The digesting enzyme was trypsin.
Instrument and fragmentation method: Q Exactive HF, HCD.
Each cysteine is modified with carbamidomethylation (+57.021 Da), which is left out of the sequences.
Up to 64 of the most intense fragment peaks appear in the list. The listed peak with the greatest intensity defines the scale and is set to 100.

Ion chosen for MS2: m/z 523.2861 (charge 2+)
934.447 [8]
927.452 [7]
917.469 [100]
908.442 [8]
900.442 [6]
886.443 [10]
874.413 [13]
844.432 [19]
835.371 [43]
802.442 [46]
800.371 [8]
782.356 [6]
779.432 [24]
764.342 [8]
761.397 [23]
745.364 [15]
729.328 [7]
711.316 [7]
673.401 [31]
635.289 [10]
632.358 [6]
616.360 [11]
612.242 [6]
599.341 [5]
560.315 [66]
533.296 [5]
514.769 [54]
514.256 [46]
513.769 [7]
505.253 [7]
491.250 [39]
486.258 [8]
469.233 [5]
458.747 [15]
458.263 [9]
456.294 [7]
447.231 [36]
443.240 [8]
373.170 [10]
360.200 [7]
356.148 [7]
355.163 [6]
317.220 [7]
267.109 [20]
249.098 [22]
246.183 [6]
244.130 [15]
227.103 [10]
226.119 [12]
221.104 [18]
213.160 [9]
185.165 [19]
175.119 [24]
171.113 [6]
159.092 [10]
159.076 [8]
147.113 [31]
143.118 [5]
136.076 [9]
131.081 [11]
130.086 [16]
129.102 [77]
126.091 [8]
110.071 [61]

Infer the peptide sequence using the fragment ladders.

The precursor sits at m/z 523.2861 with charge 2+, so the neutral mass is 1044.558 Da.

y-ion series, C-terminus onward, starting at 19.018 (water plus a proton):
y1 175.119: +156.101 = R
y3 360.200: +185.081 = a mass that would fit A + N, or G + Q
y4 447.231: +87.031 = S
y5 560.315: +113.084 = L/I
y6 673.401: +113.086 = L/I
y7 802.442: +129.041 = E
y8 917.469: +115.027 = D
Remaining mass between the last y ion and MH+: 128.10 = K

b series, read from the N-terminus, beginning at a proton (1.007):
b2 244.130: +243.123 = a mass that would fit D + K, or R + S
b3 373.170: +129.040 = E
b4 486.258: +113.088 = L/I
b5 599.341: +113.083 = L/I

Combined: KDELLS[185.081]R. These steps give only the mass of each gap. L is written for L/I.

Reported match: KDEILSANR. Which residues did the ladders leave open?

Gap 185.081 -> AN (185.080)
Peptide mass: 1044.556 Da (calculated).

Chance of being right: 0.99
Fragment assignments:
y8	917.469
y5	560.315
parent-NH3++	514.769
y7	802.442
y4	447.231
y6	673.401
y1	175.119
b2	244.130
b2-H2O	226.119
b3	373.170
b2-NH3	227.103
a4	458.263
b4	486.258
b3-NH3	356.148
y3	360.200
y8-NH3	900.442
b3-H2O	355.163
b4-NH3	469.233
b5	599.341